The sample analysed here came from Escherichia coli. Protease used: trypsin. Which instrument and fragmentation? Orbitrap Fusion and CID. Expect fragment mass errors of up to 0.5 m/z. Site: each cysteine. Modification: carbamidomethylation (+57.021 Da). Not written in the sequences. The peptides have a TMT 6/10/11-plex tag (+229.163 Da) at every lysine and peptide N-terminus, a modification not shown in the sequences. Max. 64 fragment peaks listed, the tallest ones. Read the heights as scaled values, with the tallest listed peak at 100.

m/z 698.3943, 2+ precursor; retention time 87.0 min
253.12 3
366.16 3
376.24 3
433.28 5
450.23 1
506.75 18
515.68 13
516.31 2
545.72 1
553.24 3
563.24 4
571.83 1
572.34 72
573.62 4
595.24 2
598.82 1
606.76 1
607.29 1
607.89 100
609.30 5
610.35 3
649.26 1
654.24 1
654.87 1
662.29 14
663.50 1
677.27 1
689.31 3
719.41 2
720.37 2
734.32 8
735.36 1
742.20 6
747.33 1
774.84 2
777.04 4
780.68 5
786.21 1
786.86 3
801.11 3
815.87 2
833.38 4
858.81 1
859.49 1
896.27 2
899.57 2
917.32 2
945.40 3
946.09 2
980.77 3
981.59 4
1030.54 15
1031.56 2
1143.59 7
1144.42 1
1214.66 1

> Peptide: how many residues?
The peptide has 11 residues.

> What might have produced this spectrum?
DAFVGPTLIAY
Chance of being right: 99%

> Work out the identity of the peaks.
253.12 [y2], 366.16 [y3], 563.24 [b3], 662.29 [b4], 689.31 [precursor-H2O²⁺], 719.41 [b5], 734.32 [y7], 735.36 [y7 iso1], 833.38 [y8], 1030.54 [b8], 1031.56 [b8 iso1], 1143.59 [b9], 1144.42 [b9 iso1], 1214.66 [b10]

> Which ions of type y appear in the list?
y2, y3, y7 and y8.